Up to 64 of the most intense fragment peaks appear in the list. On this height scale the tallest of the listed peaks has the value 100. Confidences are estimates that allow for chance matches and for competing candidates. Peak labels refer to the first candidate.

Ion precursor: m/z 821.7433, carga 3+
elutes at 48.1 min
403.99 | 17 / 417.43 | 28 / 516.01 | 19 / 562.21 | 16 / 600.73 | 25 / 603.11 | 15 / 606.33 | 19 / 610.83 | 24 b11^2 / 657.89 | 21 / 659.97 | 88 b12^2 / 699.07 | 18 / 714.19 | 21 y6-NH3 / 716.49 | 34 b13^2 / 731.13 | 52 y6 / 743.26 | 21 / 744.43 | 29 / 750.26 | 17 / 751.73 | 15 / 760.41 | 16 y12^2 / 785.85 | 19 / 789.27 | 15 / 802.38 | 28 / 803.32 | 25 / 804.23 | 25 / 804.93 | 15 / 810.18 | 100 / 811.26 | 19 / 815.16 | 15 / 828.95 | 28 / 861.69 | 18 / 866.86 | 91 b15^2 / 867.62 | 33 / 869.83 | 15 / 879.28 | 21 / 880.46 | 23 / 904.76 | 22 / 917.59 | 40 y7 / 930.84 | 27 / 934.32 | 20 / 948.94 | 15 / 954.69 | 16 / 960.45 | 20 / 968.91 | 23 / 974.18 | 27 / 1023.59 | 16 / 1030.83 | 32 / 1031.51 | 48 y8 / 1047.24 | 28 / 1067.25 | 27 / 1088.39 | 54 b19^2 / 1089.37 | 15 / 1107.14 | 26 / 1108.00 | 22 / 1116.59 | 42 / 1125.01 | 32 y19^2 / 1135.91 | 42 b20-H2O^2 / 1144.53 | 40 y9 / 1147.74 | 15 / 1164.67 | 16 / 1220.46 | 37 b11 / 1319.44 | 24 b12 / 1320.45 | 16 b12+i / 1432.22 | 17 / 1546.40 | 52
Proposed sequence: ITENQTAADYLVLNWDQAELR [0.99]
Mods: none
Elemental formula: C108H167N29O37
Theoretical neutral mass: 2462.2078 Da
Precursor error: +0.1 ppm
Bonds covered: 8 of 20
Taxon: Trichococcus patagoniensis
Observed mass: 2462.208 Da
Order taken from the database: I1-T2, E3-D9, Y10-L11, D16-E19, L20-R21

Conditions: Source species: Trichococcus patagoniensis. Recorded for this sample: strain: DSM 18806T; material: cells; treatment: growth at 30 °C; extract: French press lysate, in-gel tryptic digest; fraction: gel slice b. The proteins were cleaved with trypsin. Fragmentation: CID; instrument: LTQ Orbitrap. Fragment m/z values are accurate only to about 0.5.